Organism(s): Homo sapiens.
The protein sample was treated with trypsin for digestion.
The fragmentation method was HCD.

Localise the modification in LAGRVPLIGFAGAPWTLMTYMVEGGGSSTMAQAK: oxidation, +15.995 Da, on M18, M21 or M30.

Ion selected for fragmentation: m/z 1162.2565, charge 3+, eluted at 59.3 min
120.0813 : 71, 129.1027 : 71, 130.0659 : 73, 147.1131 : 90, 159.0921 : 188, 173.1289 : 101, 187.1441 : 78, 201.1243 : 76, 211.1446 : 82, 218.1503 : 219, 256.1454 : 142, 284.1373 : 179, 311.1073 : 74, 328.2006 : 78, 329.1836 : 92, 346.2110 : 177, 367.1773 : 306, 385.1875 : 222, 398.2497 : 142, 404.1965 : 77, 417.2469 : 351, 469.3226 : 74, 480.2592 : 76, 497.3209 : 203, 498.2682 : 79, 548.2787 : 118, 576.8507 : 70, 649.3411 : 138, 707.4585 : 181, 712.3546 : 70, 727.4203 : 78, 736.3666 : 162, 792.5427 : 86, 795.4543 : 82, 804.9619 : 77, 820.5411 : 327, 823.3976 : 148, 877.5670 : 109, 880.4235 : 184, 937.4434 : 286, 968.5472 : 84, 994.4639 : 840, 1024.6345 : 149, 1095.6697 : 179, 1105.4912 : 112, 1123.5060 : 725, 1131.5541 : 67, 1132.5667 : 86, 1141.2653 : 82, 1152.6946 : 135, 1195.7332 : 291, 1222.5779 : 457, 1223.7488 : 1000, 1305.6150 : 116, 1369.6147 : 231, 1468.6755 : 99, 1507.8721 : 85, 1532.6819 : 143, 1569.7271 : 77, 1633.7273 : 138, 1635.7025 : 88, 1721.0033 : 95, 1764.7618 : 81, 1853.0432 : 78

Site = M21; peptide = LAGRVPLIGFAGAPWTLMTYM[Oxidation]VEGGGSSTMAQAK. On the basis of y14 at 1369.6147, y15 at 1532.6819 and y16 at 1633.7273, the site that fits is M21, not M18. With the modification on M21 there is a fit to y11 at 994.4639, y12 at 1123.5060 and y13 at 1222.5779; with it on M30 there is not.

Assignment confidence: secure, 99%
Fragment matches: 147.1131 = y1, 218.1503 = y2, 346.2110 = y3, 417.2469 = y4, 649.3411 = y6, 736.3666 = y7, 823.3976 = y8, 880.4235 = y9, 937.4434 = y10, 994.4639 = y11, 1123.5060 = y12, 1222.5779 = y13, 1369.6147 = y14, 1532.6819 = y15, 1633.7273 = y16, 1764.7618 = y17, 398.2497 = b4, 497.3209 = b5, 707.4585 = b7, 820.5411 = b8, 877.5670 = b9, 1024.6345 = b10, 1095.6697 = b11, 1152.6946 = b12, 576.8507 = b12 2+, 1721.0033 = b17, 129.1027 = y1-H2O, 201.1243 = y2-NH3, 328.2006 = y3-H2O, 329.1836 = y3-NH3, 1105.4912 = y12-H2O, 1305.6150 = y14-CH4SO, 1468.6755 = y15-CH4SO, 1569.7271 = y16-CH4SO, 795.4543 = b16-H2O 2+, 469.3226 = a5, 792.5427 = a8, 211.1446 = internal-PL, 311.1073 = internal-YM[Oxidation], 367.1773 = internal-PWT-H2O, 385.1875 = internal-PWT, 120.0813 = imm. F, 159.0921 = imm. W